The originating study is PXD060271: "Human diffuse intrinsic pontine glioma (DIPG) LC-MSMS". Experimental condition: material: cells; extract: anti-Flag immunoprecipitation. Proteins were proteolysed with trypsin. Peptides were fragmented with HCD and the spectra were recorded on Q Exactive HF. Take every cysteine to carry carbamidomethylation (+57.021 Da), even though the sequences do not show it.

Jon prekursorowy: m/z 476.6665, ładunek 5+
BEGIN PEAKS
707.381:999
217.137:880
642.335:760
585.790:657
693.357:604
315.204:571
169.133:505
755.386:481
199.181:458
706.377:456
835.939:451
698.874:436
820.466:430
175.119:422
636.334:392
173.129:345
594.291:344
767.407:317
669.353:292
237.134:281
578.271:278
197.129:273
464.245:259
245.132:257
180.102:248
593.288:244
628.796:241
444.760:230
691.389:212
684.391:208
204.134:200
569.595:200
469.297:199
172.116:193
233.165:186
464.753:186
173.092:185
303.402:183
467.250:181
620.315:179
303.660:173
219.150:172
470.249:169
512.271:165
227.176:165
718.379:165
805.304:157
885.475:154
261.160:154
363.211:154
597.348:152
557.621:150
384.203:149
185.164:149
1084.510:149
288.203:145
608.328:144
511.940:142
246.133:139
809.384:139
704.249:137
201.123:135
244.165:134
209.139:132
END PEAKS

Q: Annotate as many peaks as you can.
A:
mz,ion
175.119,y1
608.328,y5
464.245,y7²⁺
585.790,y9²⁺
642.335,y10²⁺
698.874,y11²⁺
767.407,y12²⁺
511.940,y12³⁺
835.939,y13²⁺
557.621,y13³⁺
885.475,y14²⁺
636.334,y15³⁺
669.353,y16³⁺
718.379,y17³⁺
227.176,b2
199.181,a2
384.203,int(FVH)
512.271,y12³⁺ isotope

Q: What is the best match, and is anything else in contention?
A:
1. LLFVHVHHLINEYRPHQAR (confidence 0.99)

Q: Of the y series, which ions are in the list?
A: y1, y5, y7, y9, y10, y11, y12, y13, y14, y15, y16 and y17.